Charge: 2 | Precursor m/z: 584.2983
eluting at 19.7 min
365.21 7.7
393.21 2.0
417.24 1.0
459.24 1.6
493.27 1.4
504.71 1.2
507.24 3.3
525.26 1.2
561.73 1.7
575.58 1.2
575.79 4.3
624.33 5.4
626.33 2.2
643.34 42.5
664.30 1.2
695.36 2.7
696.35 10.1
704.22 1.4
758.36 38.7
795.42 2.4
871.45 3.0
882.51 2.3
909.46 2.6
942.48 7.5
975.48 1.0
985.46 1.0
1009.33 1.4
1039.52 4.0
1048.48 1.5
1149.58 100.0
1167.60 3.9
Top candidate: QPAIDPELER - 90%
Molecular formula: C50H82N14O18
Precursor mass error: -9.5 ppm
Bonds covered: 4 of 9
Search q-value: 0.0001
Source protein: Altered inheritance of mitochondria protein 21 (PDIGIT_LOCUS13739, A0A9W4USB4)
Protein's organism: Periconia digitata
Observed mass: 1166.582 Da
Interpreted peaks:
ion	m/z
y5	643.34
y6	758.36
y7	871.45
y8	942.48
b5	525.26
b4-NH3	393.21
b9-H2O	975.48

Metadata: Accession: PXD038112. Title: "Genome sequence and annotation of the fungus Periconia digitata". The biological material was derived from Periconia digitata. The sample: strain: Y3 (CNCM I-4278); material: mycelium. Proteolysis was carried out with trypsin. Spectra were acquired on timsTOF Pro.